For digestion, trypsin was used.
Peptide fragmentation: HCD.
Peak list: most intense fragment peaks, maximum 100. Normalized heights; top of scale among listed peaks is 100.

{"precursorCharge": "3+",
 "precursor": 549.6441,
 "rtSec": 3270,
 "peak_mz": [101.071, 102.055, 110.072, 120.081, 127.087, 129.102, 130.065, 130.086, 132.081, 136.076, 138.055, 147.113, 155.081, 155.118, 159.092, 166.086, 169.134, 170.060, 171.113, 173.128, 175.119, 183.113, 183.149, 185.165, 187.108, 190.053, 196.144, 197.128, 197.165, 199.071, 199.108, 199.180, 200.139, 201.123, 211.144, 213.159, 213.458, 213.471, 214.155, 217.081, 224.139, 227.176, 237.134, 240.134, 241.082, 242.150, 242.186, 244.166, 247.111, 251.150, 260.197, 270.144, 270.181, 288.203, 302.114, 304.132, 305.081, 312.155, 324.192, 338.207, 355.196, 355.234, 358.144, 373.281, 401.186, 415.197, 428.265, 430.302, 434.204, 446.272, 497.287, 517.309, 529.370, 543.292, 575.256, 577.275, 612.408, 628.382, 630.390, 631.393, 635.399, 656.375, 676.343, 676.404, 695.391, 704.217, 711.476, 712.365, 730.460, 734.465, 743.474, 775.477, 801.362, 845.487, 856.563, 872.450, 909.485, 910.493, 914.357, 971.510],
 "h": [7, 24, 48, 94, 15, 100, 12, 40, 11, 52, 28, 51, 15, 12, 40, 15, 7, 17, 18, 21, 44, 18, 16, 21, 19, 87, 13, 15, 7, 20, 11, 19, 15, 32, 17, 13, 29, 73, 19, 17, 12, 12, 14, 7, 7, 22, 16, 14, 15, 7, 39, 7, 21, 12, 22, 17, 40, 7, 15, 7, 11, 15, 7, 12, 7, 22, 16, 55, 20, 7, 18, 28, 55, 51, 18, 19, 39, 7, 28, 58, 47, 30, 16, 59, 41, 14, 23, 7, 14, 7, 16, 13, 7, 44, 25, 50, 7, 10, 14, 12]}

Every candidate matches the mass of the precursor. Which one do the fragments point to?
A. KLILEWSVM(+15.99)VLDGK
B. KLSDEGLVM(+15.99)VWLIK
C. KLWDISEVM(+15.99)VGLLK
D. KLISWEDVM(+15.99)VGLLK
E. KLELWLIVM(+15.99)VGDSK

Which one? C, KLWDISEVM(+15.99)VGLLK.

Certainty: 99%
Peak assignments: 147.113 (y1); 260.197 (y2); 373.281 (y3); 430.302 (y4); 529.370 (y5); 676.404 (y6); 775.477 (y7); 242.186 (b2); 428.265 (b3); 543.292 (b4); 656.375 (b5); 872.450 (b7); 971.510 (b8); 129.102 (y1-H2O); 130.086 (y1-NH3); 612.408 (y6-CH4SO); 711.476 (y7-CH4SO); 628.382 (a5); 270.181 (int VGL); 304.132 (int M(+15.99)VG); 415.197 (int LWD); 102.055 (immonium E); 159.092 (immonium W)